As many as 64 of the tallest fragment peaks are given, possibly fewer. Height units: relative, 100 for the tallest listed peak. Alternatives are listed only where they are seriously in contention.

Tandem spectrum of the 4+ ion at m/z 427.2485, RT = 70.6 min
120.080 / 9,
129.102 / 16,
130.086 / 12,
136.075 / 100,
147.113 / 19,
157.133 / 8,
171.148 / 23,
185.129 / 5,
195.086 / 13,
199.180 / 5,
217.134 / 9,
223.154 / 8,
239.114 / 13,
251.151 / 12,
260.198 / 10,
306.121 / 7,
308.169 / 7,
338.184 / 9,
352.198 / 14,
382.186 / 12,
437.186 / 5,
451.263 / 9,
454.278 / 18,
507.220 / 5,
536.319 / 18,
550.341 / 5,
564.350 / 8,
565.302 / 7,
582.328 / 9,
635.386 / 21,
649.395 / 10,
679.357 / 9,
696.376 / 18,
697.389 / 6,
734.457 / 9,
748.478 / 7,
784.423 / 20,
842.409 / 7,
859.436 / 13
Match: VVTHLLALYNQGHIK
P(correct): 99%
Elemental formula: C79H128N22O20
Precursor mass error: -1.5 ppm
Bonds covered: 8 of 14
Source protein: Synaptic vesicle membrane protein VAT-1 homolog (Vat1, Q3MIE4)
Position in protein: 352-366
Matched peaks: 136.075: imm(Y); 171.148: a2; 147.113: y1; 454.278: y4; 696.376: y6; 129.102: y1-H2O; 352.198: internal THL; 195.086: internal GH; 239.114: internal TH; 859.436: y7; 130.086: y1-NH3; 251.151: internal HL; 260.198: y2; 338.184: internal VTH; 734.457: b7; 679.357: y6-NH3; 582.328: y5; 157.133: internal LA-CO; 223.154: internal HL-CO; 565.302: y5-NH3; 842.409: y7-NH3; 437.186: internal NQGH; 550.341: b5; 185.129: internal LA

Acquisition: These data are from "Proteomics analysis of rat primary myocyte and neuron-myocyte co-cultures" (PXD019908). The biological material was derived from Rattus norvegicus. Digestion of the proteins employed trypsin. Instrument used: Q Exactive.